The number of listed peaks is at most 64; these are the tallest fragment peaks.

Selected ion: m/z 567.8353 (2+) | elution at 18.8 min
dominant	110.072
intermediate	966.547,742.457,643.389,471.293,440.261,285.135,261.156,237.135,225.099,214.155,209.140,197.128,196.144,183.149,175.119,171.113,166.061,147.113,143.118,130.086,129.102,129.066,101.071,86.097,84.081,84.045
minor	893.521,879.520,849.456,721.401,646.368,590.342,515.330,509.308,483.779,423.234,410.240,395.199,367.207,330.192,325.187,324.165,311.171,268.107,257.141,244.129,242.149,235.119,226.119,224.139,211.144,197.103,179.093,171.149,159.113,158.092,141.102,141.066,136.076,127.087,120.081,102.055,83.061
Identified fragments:
immonium Q-NH3 84.05
immonium K-NH3 84.08
immonium L/I 86.10
a1 101.07
immonium H 110.07
y1-H2O 129.10
y1-NH3 130.09
y1 147.11
a2 214.16
b2-H2O 224.14
b2 242.15
y2-NH3 244.13
y2 261.16
b3-H2O 311.17
int. PIN 325.19
b4-H2O 410.24
int. SVVH 423.23
y4 471.29
b5-H2O 509.31
b6-H2O 646.37
y8 893.52
Plausible peptides:
#1 QLSVVHPINK, 0.90
Modified residues: none
Molecular formula: C51H87N15O14
Calculated monoisotopic mass: 1133.6557 Da
Error: +0.3 ppm
Matched intensity: 46%
Cleavages seen: 4 of 9
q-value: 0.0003

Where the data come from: Digestion was done with trypsin. MS2 fragmentation method: HCD.